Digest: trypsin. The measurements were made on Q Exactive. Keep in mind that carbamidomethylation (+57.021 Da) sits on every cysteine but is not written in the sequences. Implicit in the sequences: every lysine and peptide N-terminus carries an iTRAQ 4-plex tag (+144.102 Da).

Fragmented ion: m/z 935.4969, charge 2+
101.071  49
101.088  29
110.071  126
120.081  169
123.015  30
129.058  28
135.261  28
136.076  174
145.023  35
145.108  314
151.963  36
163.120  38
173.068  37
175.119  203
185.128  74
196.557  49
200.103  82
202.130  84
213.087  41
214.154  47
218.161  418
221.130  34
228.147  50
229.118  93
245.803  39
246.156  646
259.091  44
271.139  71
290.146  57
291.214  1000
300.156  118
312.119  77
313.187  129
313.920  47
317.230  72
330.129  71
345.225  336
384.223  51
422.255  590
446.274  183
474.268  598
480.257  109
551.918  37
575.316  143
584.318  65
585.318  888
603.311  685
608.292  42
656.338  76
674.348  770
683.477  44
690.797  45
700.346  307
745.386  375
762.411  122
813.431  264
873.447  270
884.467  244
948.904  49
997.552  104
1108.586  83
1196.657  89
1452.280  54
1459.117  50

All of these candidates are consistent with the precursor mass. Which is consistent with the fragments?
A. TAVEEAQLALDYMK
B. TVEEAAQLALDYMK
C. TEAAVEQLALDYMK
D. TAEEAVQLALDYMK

B, i.e. TVEEAAQLALDYMK.

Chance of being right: 99%
Identified fragments: 291.214 = y1; 585.318 = y3; 674.348 = b5; 603.311 = b4; 246.156 = b1; 474.268 = b3; 422.255 = y2; 218.161 = a1; 745.386 = b6; 345.225 = b2; 145.108 = intact tag; 700.346 = y4; 873.447 = b7; 813.431 = y5; 884.467 = y6; 446.274 = a3; 136.076 = immonium Y; 575.316 = a4; 313.187 = internal-AQL; 300.156 = internal-ALD; 997.552 = y7; 229.118 = internal-VE; 1196.657 = y9; 1108.586 = y8-NH3; 200.103 = internal-AQ; 312.119 = internal-EEA-H2O; 656.338 = b5-H2O; 185.128 = internal-LA; 317.230 = a2; 271.139 = internal-AAQ; 330.129 = internal-EEA; 384.223 = internal-AAQL; 101.071 = immonium Q; 259.091 = internal-EE